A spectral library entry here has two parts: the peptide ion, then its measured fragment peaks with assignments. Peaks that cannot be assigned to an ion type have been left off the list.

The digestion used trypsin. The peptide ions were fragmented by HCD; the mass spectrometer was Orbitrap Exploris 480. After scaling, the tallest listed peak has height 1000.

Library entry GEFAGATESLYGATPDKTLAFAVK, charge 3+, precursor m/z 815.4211
102.056,35 immonium E
120.081,1000 immonium F
129.067,27 internal-AG
129.103,117 y(1)-H2O
130.087,33 y(1)-NH3
136.076,69 immonium Y
147.113,113 y(1)
159.077,185 a(2)
187.073,315 b(2)
191.119,133 internal-FA-CO
213.089,49 internal-PD
219.114,128 internal-FA
246.183,89 y(2)
276.137,83 internal-FAG
306.148,28 a(3)
316.132,37 b(3)-H2O
317.219,99 y(3)
318.132,28 internal-TES
334.142,399 b(3)
347.173,28 internal-FAGA
377.184,74 a(4)
405.180,66 b(4)
464.289,54 y(4)
505.243,28 a(6)
533.241,42 b(6)
535.329,42 y(5)
545.323,27 y(10)^2+
545.821,29 y(10)^2+ isotope
595.849,34 y(11)^2+
659.877,87 y(13)^2+
741.411,101 y(14)^2+
741.910,109 y(14)^2+ isotope
749.461,31 y(7)
797.952,55 y(15)^2+
798.453,103 y(15)^2+ isotope
809.747,37 prec-NH3^3+
841.467,138 y(16)^2+
877.562,36 y(8)
897.481,52 y(17)-NH3^2+
905.984,116 y(17)^2+
956.512,274 y(18)^2+
983.527,31 y(19)-NH3^2+
992.033,105 y(19)^2+
1011.543,62 y(20)-H2O^2+
1012.018,86 y(20)-NH3^2+
1020.546,433 y(20)^2+
1021.043,609 y(20)^2+ isotope
1047.066,32 y(21)-H2O^2+
1047.553,42 y(21)-NH3^2+
1056.071,215 y(21)^2+
1089.639,277 y(10)
1129.587,64 y(22)^2+
1130.099,98 y(22)^2+ isotope
1190.690,115 y(11)
1261.723,53 y(12)
1318.743,241 y(13)
1481.800,143 y(14)
Conf.: firm

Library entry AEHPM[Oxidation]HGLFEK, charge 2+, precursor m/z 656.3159
102.056,60 immonium E
110.072,1000 immonium H
120.081,133 immonium F
129.103,407 y(1)-H2O
130.087,181 y(1)-NH3
147.114,368 y(1)
173.092,67 a(2)
201.088,55 b(2)
235.120,131 internal-HP
249.098,48 internal-EH-H2O
258.146,194 y(2)-H2O
267.110,86 internal-EH
276.157,189 y(2)
320.137,268 b(3)-H2O
338.148,790 b(3)
388.661,84 b(7)^2+
423.224,185 y(3)
445.202,199 b(8)^2+
455.742,92 y(8)-CH4SO^2+
487.743,218 y(8)^2+
518.736,111 b(9)^2+
524.275,268 y(9)-CH4SO^2+
536.308,49 y(4)
547.270,147 y(9)-H2O^2+
552.263,106 internal-PM[Oxidation]HGL
556.273,574 y(9)^2+
583.258,86 b(10)^2+
593.335,140 y(5)
624.314,740 prec-CH4SO^2+
699.329,58 internal-PM[Oxidation]HGLF
719.292,65 b(6)
730.393,169 y(6)
776.319,77 b(7)
813.430,193 y(7)-CH4SO
825.401,85 b(8)-CH4SO
877.418,49 y(7)
889.405,235 b(8)
910.485,781 y(8)-CH4SO
956.475,73 y(8)-H2O
972.467,104 b(9)-CH4SO
974.481,898 y(8)
1036.462,148 b(9)
1101.516,114 b(10)-CH4SO
1137.526,48 a(10)
1165.526,151 b(10)
Conf.: firm

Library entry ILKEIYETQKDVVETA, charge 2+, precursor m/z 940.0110
191.103,592 y(2)
199.144,109 internal-VV
199.182,499 a(2)
213.090,144 internal-ET-H2O
227.177,264 b(2)
229.120,121 internal-VE
231.099,131 internal-ET
240.137,138 internal-KE-H2O
242.189,242 internal-LK
258.147,94 internal-KE
302.137,284 y(3)-H2O
320.148,193 y(3)
355.274,166 b(3)
371.232,272 internal-LKE
401.205,176 y(4)-H2O
442.268,114 internal-KDVV
466.304,229 b(4)-H2O
484.316,1000 b(4)
534.296,163 internal-KEIY
569.406,229 a(5)
597.401,738 b(5)
672.368,192 b(11)-H2O^2+
681.372,711 b(11)^2+
722.397,117 b(12)-NH3^2+
730.906,514 b(12)^2+
760.464,337 b(6)
780.439,361 b(13)^2+
817.938,125 y(14)-H2O^2+
826.936,255 y(14)^2+
827.439,343 y(14)^2+ isotope
836.443,131 b(14)-NH3^2+
844.965,470 b(14)^2+
883.453,116 y(15)^2+
886.487,167 b(15)-H2O^2+
889.501,470 b(7)
895.486,325 b(15)^2+
931.014,270 prec-H2O^2+
931.498,192 prec-NH3^2+
990.526,437 y(9)
1118.606,358 b(9)
1119.576,302 y(10)
1246.727,104 b(10)
1264.614,98 y(11)-H2O
1282.627,609 y(11)
1361.738,251 b(11)
1395.708,279 y(12)
1460.812,437 b(12)
1524.729,364 y(13)
1559.880,414 b(13)
1652.841,117 y(14)
Conf.: firm